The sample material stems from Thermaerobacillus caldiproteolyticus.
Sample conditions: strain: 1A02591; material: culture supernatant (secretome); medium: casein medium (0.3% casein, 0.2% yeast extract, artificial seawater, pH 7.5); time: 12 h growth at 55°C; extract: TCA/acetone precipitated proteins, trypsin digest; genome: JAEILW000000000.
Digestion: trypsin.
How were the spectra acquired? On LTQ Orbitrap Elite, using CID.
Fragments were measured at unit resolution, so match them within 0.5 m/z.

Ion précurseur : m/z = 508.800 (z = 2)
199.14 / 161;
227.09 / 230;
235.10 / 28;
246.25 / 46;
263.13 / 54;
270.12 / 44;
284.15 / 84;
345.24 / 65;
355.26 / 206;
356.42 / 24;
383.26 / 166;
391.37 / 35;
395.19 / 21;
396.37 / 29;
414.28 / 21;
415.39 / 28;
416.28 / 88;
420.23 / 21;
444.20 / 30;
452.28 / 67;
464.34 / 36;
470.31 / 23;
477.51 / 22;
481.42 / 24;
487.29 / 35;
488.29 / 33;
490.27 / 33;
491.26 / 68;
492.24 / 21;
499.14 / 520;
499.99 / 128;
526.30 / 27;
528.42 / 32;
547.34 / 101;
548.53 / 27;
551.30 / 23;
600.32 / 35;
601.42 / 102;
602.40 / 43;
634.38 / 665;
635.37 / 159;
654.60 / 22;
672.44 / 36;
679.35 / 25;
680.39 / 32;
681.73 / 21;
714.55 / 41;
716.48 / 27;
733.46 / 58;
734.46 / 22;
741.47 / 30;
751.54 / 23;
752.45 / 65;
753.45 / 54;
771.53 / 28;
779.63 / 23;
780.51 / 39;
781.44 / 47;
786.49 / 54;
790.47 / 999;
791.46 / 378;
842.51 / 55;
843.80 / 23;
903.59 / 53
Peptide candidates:
#1 ILGVSMAVAR [very strong, 99%]
Mods: none; Formula: C44H81N13O12S; Calculated mass: 1015.5848 Da; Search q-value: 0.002; Source protein: Enolase (eno, A0A7W0BZ67); Taxon: Thermaerobacillus caldiproteolyticus; Measured neutral mass: 1015.585 Da; Order not shown by the fragments: none
Ions assigned: a2 at 199.14; b2 at 227.09; y2 at 246.25; b3 at 284.15; y3 at 345.24; a4 at 355.26; b4 at 383.26; y4 at 416.28; b5 at 470.31; y5 at 547.34; y5 isotope at 548.53; b6 at 601.42; b6 isotope at 602.40; y6 at 634.38; y6 isotope at 635.37; b7 at 672.44; y7 at 733.46; y7 isotope at 734.46; b8 at 771.53; y8 at 790.47; y8 isotope at 791.46; b9 at 842.51; y9 at 903.59